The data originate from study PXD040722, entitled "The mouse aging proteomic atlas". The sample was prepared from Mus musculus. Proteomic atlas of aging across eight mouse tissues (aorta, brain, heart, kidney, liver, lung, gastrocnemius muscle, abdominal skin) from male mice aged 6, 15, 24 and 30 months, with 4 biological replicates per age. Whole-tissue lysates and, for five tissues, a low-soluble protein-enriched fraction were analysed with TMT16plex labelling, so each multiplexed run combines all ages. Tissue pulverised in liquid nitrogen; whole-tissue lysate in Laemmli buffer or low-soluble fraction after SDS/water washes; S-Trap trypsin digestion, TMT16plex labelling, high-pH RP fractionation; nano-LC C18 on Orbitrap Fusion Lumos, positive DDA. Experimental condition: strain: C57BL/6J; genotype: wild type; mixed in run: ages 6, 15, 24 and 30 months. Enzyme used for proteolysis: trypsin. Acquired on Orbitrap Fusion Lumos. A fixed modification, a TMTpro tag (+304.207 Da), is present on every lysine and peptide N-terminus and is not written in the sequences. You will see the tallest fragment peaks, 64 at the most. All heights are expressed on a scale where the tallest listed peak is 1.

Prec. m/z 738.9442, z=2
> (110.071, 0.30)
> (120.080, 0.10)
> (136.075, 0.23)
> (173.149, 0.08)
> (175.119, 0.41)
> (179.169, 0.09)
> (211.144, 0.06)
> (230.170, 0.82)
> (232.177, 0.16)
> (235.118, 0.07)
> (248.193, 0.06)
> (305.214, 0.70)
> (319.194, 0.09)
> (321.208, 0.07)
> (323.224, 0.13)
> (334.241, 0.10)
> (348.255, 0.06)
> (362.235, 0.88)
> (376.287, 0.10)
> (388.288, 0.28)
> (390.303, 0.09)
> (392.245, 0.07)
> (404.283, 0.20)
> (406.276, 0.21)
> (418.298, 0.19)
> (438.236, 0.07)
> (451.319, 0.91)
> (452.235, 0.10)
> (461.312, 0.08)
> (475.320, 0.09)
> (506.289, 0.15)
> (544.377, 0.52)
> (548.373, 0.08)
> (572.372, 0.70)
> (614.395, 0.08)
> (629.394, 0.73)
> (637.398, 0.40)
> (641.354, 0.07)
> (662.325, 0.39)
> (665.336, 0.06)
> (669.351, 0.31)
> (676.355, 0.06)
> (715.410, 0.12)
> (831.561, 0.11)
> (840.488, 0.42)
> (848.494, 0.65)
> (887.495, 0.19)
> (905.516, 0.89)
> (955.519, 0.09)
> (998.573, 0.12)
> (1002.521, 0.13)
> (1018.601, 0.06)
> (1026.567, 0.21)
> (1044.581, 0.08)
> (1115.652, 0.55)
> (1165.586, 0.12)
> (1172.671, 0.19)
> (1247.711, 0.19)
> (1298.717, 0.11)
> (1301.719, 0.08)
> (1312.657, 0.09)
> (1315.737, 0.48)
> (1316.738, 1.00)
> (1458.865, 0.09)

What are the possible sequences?
GPLGPNWK
Est. probability: 0.99

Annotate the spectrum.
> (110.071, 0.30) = n/a
> (120.080, 0.10) = n/a
> (136.075, 0.23) = n/a
> (173.149, 0.08) = n/a
> (175.119, 0.41) = n/a
> (179.169, 0.09) = n/a
> (211.144, 0.06) = int(PL)
> (230.170, 0.82) = n/a
> (232.177, 0.16) = n/a
> (235.118, 0.07) = n/a
> (248.193, 0.06) = n/a
> (305.214, 0.70) = cleaved tag
> (319.194, 0.09) = n/a
> (321.208, 0.07) = n/a
> (323.224, 0.13) = n/a
> (334.241, 0.10) = a(1)
> (348.255, 0.06) = n/a
> (362.235, 0.88) = b(1)
> (376.287, 0.10) = n/a
> (388.288, 0.28) = n/a
> (390.303, 0.09) = n/a
> (392.245, 0.07) = n/a
> (404.283, 0.20) = n/a
> (406.276, 0.21) = n/a
> (418.298, 0.19) = n/a
> (438.236, 0.07) = n/a
> (451.319, 0.91) = y(1)
> (452.235, 0.10) = n/a
> (461.312, 0.08) = n/a
> (475.320, 0.09) = n/a
> (506.289, 0.15) = n/a
> (544.377, 0.52) = a(3)
> (548.373, 0.08) = n/a
> (572.372, 0.70) = b(3)
> (614.395, 0.08) = n/a
> (629.394, 0.73) = b(4)
> (637.398, 0.40) = y(2)
> (641.354, 0.07) = n/a
> (662.325, 0.39) = n/a
> (665.336, 0.06) = int(PLGPNW)
> (669.351, 0.31) = n/a
> (676.355, 0.06) = n/a
> (715.410, 0.12) = n/a
> (831.561, 0.11) = n/a
> (840.488, 0.42) = b(6)
> (848.494, 0.65) = y(4)
> (887.495, 0.19) = n/a
> (905.516, 0.89) = y(5)
> (955.519, 0.09) = n/a
> (998.573, 0.12) = a(7)
> (1002.521, 0.13) = n/a
> (1018.601, 0.06) = y(6)
> (1026.567, 0.21) = b(7)
> (1044.581, 0.08) = n/a
> (1115.652, 0.55) = y(7)
> (1165.586, 0.12) = n/a
> (1172.671, 0.19) = n/a
> (1247.711, 0.19) = n/a
> (1298.717, 0.11) = n/a
> (1301.719, 0.08) = n/a
> (1312.657, 0.09) = n/a
> (1315.737, 0.48) = n/a
> (1316.738, 1.00) = n/a
> (1458.865, 0.09) = n/a

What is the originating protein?
Phosphatidylinositol transfer protein beta isoform (Pitpnb, P53811), residues 171 to 178 (shared; other genes: 1).

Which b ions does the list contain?
b1, b3, b4, b6 and b7.

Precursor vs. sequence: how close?
Theory gives m/z 738.9446; the error is then -0.5 ppm.

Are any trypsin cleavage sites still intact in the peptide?
Count: 0.